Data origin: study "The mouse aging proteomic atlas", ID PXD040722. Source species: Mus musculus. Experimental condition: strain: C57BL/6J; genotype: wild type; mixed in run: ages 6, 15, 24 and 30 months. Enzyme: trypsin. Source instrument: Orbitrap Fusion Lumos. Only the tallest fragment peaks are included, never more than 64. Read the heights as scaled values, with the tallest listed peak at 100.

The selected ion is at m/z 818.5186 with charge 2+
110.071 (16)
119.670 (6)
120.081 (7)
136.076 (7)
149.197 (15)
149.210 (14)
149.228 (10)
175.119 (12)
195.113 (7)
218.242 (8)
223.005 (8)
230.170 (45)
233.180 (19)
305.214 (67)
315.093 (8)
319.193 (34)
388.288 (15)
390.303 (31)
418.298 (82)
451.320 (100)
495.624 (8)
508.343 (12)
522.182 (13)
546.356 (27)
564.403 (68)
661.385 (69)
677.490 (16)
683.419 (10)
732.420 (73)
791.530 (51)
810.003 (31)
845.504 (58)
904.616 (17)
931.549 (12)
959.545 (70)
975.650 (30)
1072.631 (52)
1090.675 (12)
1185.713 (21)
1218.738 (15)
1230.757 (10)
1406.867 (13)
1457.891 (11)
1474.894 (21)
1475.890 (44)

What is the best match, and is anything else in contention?
[TMTpro]-LQDAINILK[TMTpro]
Est. probability: 99%

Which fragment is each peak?
305.214 -> whole tag; 390.303 -> a1; 418.298 -> b1; 451.320 -> y1; 546.356 -> b2; 564.403 -> y2; 661.385 -> b3; 677.490 -> y3; 732.420 -> b4; 791.530 -> y4; 810.003 -> p-NH3²⁺; 845.504 -> b5; 904.616 -> y5; 931.549 -> a6; 959.545 -> b6; 975.650 -> y6; 1072.631 -> b7; 1090.675 -> y7; 1185.713 -> b8; 1218.738 -> y8

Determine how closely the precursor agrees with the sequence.
Calc. m/z 818.5181, error +0.6 ppm.

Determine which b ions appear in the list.
b1, b2, b3, b4, b5, b6, b7 and b8.

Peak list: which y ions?
y1, y2, y3, y4, y5, y6, y7 and y8.